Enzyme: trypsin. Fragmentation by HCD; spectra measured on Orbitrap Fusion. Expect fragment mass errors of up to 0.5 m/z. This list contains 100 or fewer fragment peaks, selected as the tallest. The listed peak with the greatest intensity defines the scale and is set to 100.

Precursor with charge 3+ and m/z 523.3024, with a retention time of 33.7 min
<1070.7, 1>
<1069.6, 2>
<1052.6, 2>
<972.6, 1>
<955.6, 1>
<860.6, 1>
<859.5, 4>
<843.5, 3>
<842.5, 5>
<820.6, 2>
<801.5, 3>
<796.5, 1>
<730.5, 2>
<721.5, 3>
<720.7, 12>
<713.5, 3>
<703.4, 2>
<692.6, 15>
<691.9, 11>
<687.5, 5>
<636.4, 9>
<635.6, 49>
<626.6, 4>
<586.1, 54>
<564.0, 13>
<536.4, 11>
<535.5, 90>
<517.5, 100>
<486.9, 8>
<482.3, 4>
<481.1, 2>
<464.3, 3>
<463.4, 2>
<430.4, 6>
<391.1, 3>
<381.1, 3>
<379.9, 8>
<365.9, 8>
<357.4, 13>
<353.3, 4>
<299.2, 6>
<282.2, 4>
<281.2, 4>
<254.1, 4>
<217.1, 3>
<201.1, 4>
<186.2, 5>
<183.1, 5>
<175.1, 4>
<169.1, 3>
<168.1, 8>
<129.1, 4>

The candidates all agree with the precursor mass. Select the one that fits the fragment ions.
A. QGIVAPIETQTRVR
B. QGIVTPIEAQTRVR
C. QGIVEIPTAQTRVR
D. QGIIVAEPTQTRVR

Answer: B
The b and y ions that match come to 9 for A, 15 for B, 11 for C and 8 for D.

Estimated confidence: high, 99%
Interpreted peaks: 517.5: prec-H2O+++; 535.5: y9++; 586.1: y10++; 635.6: y11++; 357.4: y9+++; 720.7: y13++; 691.9: y12++; 168.1: b2-H2O+; 365.9: y6++; 486.9: y8++; 299.2: b3+; 186.2: b2+; 842.5: y7-NH3+; 281.2: b3-H2O+; 482.3: b5-NH3+; 175.1: y1+; 859.5: y7+; 843.5: y7-NH3+ isotope; 713.5: y6-NH3+; 730.5: y6+; 1052.6: y9-NH3+; 1069.6: y9+; 860.6: y7+ isotope; 972.6: y8+; 1070.7: y9+ isotope